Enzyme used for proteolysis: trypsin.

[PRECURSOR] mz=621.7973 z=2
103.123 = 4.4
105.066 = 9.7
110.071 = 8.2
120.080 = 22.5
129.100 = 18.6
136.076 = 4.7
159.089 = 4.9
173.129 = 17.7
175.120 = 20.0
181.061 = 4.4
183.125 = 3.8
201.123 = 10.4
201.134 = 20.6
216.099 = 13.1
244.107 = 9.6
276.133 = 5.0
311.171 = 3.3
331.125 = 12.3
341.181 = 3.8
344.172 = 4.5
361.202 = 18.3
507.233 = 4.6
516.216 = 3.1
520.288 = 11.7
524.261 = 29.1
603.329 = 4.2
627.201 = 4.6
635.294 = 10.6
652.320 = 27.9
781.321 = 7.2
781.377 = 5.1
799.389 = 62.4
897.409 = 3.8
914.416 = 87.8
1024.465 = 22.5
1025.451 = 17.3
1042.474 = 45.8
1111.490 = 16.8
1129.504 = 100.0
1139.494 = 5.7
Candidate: ISQDFQYWR
Conf.: 99%
Other possibilities: nothing close
Modifications: none; Calculated mass: 1241.5829 Da; Precursor error: -2.3 ppm; Matched intensity: 81%; Bonds covered: 8 of 8; Measured neutral mass: 1241.580 Da
Ion assignments:
m/z 175.12: y1 +R
m/z 361.20: y2 +W
m/z 524.26: y3 +Y
m/z 652.32: y4 +Q
m/z 799.39: y5 +F
m/z 914.42: y6 +D
m/z 1042.47: y7 +Q
m/z 1129.50: y8 +S
m/z 201.12: b2 +IS
m/z 344.17: y2-NH3
m/z 507.23: y3-NH3
m/z 635.29: y4-NH3
m/z 1024.47: y7-H2O
m/z 1025.45: y7-NH3
m/z 1111.49: y8-H2O
m/z 311.17: b3-H2O
m/z 173.13: a2
m/z 216.10: internal SQ
m/z 276.13: internal FQ
m/z 331.13: internal SQD
m/z 120.08: F immonium
m/z 136.08: Y immonium
m/z 159.09: W immonium